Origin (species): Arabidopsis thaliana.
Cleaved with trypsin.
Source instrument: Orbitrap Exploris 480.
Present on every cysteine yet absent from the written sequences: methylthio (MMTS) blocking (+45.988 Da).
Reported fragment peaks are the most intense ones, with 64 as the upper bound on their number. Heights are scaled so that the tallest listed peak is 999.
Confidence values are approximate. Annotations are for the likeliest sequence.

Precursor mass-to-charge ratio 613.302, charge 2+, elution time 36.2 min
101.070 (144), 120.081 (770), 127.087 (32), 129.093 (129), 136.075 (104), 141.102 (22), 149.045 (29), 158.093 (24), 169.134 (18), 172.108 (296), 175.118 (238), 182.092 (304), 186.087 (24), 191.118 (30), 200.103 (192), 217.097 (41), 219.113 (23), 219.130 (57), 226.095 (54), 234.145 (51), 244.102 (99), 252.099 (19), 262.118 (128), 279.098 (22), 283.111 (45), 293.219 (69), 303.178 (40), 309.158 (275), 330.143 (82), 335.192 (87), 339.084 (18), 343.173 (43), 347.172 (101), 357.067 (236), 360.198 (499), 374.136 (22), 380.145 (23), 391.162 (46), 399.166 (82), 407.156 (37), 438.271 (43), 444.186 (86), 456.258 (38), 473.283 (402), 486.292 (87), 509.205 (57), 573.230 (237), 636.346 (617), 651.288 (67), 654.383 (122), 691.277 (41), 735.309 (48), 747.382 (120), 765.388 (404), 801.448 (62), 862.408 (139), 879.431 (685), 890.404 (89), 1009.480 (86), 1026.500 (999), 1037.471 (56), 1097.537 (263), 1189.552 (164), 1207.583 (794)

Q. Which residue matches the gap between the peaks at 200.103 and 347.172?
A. The separation is 147.069, consistent with phenylalanine (F) at residue mass 147.068.

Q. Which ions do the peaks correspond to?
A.
ion	m/z
y1	175.118
y2	303.178
y3	360.198
y4	473.283
y5	636.346
y6	765.388
y7	879.431
y8	1026.500
y9	1097.537
b2	200.103
b3	347.172
y1-NH3	158.093
y3-NH3	343.173
y4-NH3	456.258
y6-H2O	747.382
y7-NH3	862.408
y8-NH3	1009.480
b2-H2O	182.092
b3-NH3	330.143
b4-NH3	444.186
b5-NH3	573.230
b6-H2O	735.309
a1	101.070
a2	172.108
internal GQ	186.087
internal AF-CO	191.118
internal AF	219.113
internal FN	262.118
internal FNE	391.162
internal NEY	407.156
F immonium	120.081
Y immonium	136.075

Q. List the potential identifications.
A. QAFNEYLGQR [very strong]

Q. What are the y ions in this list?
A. y1, y2, y3, y4, y5, y6, y7, y8 and y9.

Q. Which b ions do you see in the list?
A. b2 and b3.